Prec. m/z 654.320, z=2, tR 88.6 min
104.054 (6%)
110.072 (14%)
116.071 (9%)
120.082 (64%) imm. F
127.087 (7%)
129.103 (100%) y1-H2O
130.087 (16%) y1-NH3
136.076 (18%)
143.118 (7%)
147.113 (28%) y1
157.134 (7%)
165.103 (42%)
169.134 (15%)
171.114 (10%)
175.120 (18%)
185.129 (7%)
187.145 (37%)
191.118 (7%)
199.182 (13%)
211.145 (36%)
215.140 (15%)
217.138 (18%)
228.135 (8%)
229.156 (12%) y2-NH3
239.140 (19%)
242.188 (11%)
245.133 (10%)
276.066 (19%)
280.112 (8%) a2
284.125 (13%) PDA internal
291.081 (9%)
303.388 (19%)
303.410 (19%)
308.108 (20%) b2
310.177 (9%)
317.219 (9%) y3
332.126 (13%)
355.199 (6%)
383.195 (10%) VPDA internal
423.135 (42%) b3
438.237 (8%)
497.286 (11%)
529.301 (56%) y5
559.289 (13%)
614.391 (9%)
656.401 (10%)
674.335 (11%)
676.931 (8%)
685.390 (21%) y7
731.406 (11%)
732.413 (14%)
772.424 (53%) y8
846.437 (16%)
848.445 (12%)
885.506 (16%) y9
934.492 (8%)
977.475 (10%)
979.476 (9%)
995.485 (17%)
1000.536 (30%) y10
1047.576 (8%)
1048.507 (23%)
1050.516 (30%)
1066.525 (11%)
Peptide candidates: {"FC[Carbamidomethyl]DISGVPDAVK": "99%"}
Mods: carbamidomethylation on C2; Chemical formula: C57H90N14O19S; Cleavages seen: 7 of 11; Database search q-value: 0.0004; From protein: Tudor and KH domain-containing protein homolog (papi, Q9VQ91); Protein positions: 110-121; Protein's organism: Drosophila melanogaster; Order not fixed by the main ion series: F1-C2, G6-V7, P8-D9, A10-V11

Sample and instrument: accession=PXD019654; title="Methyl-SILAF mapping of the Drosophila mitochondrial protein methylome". The sample was obtained from Drosophila melanogaster. Proteins were cut into peptides with trypsin. How were the ions fragmented? By HCD.